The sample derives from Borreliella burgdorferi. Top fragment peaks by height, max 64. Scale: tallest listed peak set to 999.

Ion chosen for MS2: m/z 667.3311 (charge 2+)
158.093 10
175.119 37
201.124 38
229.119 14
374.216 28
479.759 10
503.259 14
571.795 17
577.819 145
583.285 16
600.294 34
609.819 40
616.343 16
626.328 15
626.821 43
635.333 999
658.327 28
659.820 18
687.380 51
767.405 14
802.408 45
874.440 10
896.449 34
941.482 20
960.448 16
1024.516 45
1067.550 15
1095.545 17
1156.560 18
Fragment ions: 175.119 y1 | 374.216 y3 | 503.259 y4 | 616.343 y5 | 687.380 y6 | 802.408 y7 | 479.759 y8²⁺ | 609.819 y10²⁺ | 229.119 b2 | 960.448 b8 | 158.093 y1-NH3 | 941.482 y8-NH3 | 577.819 y10-CH4SO²⁺ | 583.285 b5-CH4SO | 767.405 b7-CH4SO | 896.449 b8-CH4SO | 1024.516 b9-CH4SO | 1095.545 b10-CH4SO | 201.124 a2 | 635.333 prec-CH4SO²⁺ | 658.327 prec-H2O²⁺
Candidate sequences:
1) DLM(+15.99)RDALEQAR (99%)
PTMs: oxidation on M3 | Monoisotopic mass: 1332.6456 Da | Stretches of unproven order: Q9-A10